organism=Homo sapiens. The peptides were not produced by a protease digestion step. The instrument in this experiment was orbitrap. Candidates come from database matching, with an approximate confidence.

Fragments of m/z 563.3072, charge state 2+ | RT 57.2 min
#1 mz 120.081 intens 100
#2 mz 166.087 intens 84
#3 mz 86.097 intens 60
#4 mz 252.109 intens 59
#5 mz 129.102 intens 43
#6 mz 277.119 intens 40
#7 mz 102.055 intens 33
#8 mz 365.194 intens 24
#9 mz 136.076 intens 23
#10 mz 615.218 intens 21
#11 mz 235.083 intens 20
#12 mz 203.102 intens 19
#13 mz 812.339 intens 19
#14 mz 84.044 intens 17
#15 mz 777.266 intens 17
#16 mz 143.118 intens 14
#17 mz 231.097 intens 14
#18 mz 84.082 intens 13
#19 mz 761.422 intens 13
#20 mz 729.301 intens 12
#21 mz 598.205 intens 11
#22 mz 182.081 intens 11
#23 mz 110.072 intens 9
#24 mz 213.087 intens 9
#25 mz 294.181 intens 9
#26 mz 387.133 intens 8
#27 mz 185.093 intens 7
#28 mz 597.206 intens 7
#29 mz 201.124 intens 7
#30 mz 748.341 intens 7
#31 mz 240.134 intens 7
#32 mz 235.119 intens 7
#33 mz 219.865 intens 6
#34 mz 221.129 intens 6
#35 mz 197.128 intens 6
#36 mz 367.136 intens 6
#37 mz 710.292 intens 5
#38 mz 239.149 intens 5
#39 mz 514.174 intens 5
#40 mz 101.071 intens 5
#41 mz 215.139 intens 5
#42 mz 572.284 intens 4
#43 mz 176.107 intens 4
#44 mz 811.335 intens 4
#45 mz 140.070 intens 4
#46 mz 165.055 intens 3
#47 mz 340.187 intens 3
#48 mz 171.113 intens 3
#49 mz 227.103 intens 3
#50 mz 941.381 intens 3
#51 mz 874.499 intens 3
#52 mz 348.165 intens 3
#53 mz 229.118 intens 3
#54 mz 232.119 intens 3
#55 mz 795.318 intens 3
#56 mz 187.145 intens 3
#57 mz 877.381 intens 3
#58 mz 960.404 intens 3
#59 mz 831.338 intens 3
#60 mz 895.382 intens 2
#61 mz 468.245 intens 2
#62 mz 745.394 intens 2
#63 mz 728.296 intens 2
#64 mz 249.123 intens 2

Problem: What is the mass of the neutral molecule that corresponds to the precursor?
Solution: In daltons, 1124.600, from (m/z − 1.00728) × 2.

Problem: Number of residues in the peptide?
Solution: 9 residues in total.

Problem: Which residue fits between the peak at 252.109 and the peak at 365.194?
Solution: The interval measures 113.085 and matches leucine or isoleucine (L/I), residue mass 113.084.

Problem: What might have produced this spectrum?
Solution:
#1 NHLPEIQKF, 90%

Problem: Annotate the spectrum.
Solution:
  120.081 imm. F
  166.087 y1+
  86.097 imm. L/I
  252.109 b2+
  102.055 imm. E
  365.194 b3+
  235.083 b2-NH3+
  84.044 imm. E-H2O
  84.082 imm. K-NH3
  761.422 y6+
  110.072 imm. H
  294.181 y2+
  101.071 imm. Q
  340.187 int(LPE)
  227.103 int(PE)
  874.499 y7+
  348.165 b3-NH3+
  468.245 int(PEIQ)